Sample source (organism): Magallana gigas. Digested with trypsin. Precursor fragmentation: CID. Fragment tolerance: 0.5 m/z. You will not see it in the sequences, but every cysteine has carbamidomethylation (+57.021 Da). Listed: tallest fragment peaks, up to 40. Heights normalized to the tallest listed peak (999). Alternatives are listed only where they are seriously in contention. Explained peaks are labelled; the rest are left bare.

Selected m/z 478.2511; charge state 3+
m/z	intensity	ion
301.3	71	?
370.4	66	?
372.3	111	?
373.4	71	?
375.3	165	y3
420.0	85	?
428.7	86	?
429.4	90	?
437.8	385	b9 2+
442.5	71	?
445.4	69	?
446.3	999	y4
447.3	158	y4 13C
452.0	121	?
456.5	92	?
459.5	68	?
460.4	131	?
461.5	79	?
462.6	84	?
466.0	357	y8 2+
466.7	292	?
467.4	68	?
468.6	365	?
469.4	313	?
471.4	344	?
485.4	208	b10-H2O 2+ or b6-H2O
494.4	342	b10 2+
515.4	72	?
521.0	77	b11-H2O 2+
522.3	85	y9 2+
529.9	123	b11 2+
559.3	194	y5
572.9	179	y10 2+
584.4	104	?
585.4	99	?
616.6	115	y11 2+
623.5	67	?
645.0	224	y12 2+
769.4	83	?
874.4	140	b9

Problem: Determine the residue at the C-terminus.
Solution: R, arginine.

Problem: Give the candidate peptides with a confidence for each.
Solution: SGGSTIKNEIAEAR (confidence 99%)

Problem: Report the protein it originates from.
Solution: Elongation factor 1-beta (CGI_10001659, K1Q1K8), residues 54 to 67 (shared; other genes: 1).

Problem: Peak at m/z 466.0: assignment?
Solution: m/z 466.0, ion y8 2+, the last 8 residues (KNEIAEAR), charge 2+.

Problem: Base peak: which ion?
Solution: At m/z 446.3: y4, corresponding to the last 4 residues (AEAR), charge 1+.

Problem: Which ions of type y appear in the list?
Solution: y3, y4, y5, y8, y9, y10, y11 and y12.